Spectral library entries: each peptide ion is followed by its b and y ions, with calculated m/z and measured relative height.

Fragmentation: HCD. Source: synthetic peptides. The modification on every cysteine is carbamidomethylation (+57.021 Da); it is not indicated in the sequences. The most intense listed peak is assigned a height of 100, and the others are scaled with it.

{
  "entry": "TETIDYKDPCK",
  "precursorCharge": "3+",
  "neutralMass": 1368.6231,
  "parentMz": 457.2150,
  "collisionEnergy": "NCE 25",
  "peaks": [[147.11, 3, "y1"], [231.10, 34, "b2"], [307.14, 3, "y2"], [324.16, 3, "y5^2+"], [332.15, 5, "b3"], [404.20, 58, "y3"], [405.69, 55, "y6^2+"], [463.21, 13, "y7^2+"], [483.72, 2, "b8^2+"], [519.22, 14, "y4"], [519.75, 12, "y8^2+"], [560.26, 4, "b5"], [570.27, 100, "y9^2+"], [634.79, 21, "y10^2+"], [647.32, 6, "y5"], [810.38, 5, "y6"], [925.41, 17, "y7"]]
}

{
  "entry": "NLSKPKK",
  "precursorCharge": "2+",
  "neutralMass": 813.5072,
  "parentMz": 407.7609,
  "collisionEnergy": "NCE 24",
  "peaks": [[147.11, 23, "y1"], [228.13, 34, "b2"], [275.21, 1, "y2"], [294.20, 2, "y5^2+"], [315.17, 4, "b3"], [350.74, 18, "y6^2+"], [372.26, 28, "y3"], [443.26, 2, "b4"], [500.36, 8, "y4"], [587.39, 100, "y5"], [668.41, 14, "b6"], [700.47, 7, "y6"]]
}

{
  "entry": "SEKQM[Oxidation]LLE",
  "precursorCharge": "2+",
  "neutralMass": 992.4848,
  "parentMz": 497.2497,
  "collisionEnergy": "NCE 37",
  "peaks": [[148.06, 100, "y1"], [217.08, 29, "b2"], [237.12, 9, "b4^2+"], [261.14, 45, "y2"], [310.64, 53, "b5^2+"], [345.18, 18, "b3"], [367.18, 3, "b6^2+"], [473.24, 52, "b4"], [620.27, 94, "b5"], [733.35, 37, "b6"], [777.42, 7, "y6"]]
}

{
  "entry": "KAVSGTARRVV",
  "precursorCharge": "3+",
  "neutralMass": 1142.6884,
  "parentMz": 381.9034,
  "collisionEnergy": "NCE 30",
  "peaks": [[379.74, 2, "y7^2+"], [423.25, 19, "y8^2+"], [464.28, 2, "b9^2+"], [472.79, 37, "y9^2+"], [508.30, 100, "y10^2+"]]
}

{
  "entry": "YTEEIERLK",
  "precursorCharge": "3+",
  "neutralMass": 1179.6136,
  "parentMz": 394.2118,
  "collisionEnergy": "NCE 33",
  "peaks": [[147.11, 21, "y1"], [208.65, 1, "y3^2+"], [260.20, 9, "y2"], [265.12, 7, "b2"], [273.17, 4, "y4^2+"], [329.72, 16, "y5^2+"], [394.24, 11, "y6^2+"], [416.30, 41, "y3"], [458.76, 14, "y7^2+"], [509.28, 13, "y8^2+"], [523.20, 1, "b4"], [545.34, 96, "y4"], [658.42, 90, "y5"], [787.47, 100, "y6"], [916.51, 15, "y7"]]
}

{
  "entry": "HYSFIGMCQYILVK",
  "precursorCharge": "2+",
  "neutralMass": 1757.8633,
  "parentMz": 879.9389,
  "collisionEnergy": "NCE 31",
  "peaks": [[147.11, 25, "y1"], [246.18, 14, "y2"], [301.13, 100, "b2"], [359.27, 17, "y3"], [388.16, 14, "b3"], [472.35, 4, "y4"], [535.23, 16, "b4"], [644.27, 15, "b10^2+"], [648.31, 17, "b5"], [705.34, 7, "b6"], [836.38, 7, "b7"], [996.41, 5, "b8"], [1111.56, 26, "y9"], [1124.47, 27, "b9"], [1224.65, 7, "y10"], [1287.53, 23, "b10"], [1371.72, 5, "y11"], [1400.61, 6, "b11"], [1458.75, 20, "y12"]]
}

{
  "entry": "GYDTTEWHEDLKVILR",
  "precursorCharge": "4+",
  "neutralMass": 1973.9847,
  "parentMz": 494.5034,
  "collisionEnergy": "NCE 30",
  "peaks": [[175.12, 18, "y1"], [221.09, 39, "b2"], [288.20, 12, "y2"], [314.73, 18, "y5^2+"], [336.12, 7, "b3"], [371.27, 80, "y6^2+"], [401.29, 47, "y3"], [428.78, 4, "y7^2+"], [436.92, 9, "y10^3+"], [493.31, 11, "y8^2+"], [500.36, 100, "y4"], [513.62, 20, "y12^3+"], [547.30, 17, "y13^3+"], [561.84, 76, "y9^2+"], [585.64, 39, "y14^3+"], [628.45, 21, "y5"], [654.87, 77, "y10^2+"], [719.40, 45, "y11^2+"], [741.53, 9, "y6"], [769.92, 87, "y12^2+"], [856.56, 13, "y7"], [985.60, 20, "y8"], [1122.66, 4, "y9"]]
}

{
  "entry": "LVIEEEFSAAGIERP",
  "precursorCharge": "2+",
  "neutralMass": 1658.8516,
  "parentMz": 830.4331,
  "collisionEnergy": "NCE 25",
  "peaks": [[116.07, 8, "y1"], [213.16, 90, "b2"], [272.17, 24, "y2"], [326.24, 31, "b3"], [401.21, 34, "y3"], [455.29, 25, "b4"], [514.30, 16, "y4"], [571.32, 79, "y5"], [584.33, 21, "b5"], [603.29, 4, "y11^2+"], [642.36, 70, "y6"], [667.81, 5, "y12^2+"], [713.39, 85, "y7"], [724.36, 31, "y13^2+"], [772.90, 28, "b14^2+"], [800.43, 100, "y8"], [860.44, 15, "b7"], [947.49, 92, "y9"], [1018.51, 7, "b9"], [1076.54, 65, "y10"], [1089.55, 15, "b10"], [1146.57, 7, "b11"], [1205.58, 62, "y11"], [1259.65, 3, "b12"], [1334.62, 63, "y12"], [1447.71, 33, "y13"], [1544.80, 4, "b14"]]
}

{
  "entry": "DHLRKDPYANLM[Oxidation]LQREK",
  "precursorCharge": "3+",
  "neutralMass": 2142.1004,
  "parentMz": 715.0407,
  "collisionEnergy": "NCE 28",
  "peaks": [[147.11, 50, "y1"], [253.09, 25, "b2"], [383.20, 50, "b6^2+"], [513.26, 25, "b8^2+"], [548.78, 75, "b9^2+"], [560.32, 25, "y4"], [605.80, 25, "b10^2+"], [662.34, 75, "b11^2+"], [673.40, 50, "y5"], [689.86, 100, "y11^2+"], [765.40, 100, "b6"], [820.43, 50, "y6"]]
}

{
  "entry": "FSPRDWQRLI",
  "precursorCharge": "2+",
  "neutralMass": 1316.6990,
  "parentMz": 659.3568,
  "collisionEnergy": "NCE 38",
  "peaks": [[132.10, 32, "y1"], [235.11, 41, "b2"], [245.19, 23, "y2"], [401.29, 23, "y3"], [488.26, 14, "b4"], [529.35, 18, "y4"], [537.27, 64, "b8^2+"], [542.31, 59, "y8^2+"], [585.82, 27, "y9^2+"], [593.81, 36, "b9^2+"], [715.42, 100, "y5"], [789.37, 14, "b6"], [830.45, 77, "y6"], [917.43, 32, "b7"]]
}

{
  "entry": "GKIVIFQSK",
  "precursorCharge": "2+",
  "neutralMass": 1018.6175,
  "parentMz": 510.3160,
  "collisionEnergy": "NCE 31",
  "peaks": [[147.11, 3, "y1"], [186.12, 100, "b2"], [234.14, 12, "y2"], [299.21, 43, "b3"], [362.20, 12, "y3"], [398.28, 19, "b4"], [481.81, 5, "y8^2+"], [509.27, 38, "y4"], [511.36, 7, "b5"], [622.36, 56, "y5"], [658.43, 2, "b6"], [721.42, 100, "y6"], [786.49, 2, "b7"], [834.51, 85, "y7"], [873.52, 2, "b8"]]
}

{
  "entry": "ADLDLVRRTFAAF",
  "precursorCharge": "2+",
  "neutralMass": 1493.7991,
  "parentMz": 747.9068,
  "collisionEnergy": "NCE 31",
  "peaks": [[237.12, 4, "y2"], [540.82, 40, "y9^2+"], [654.87, 100, "y11^2+"], [665.37, 8, "b12^2+"]]
}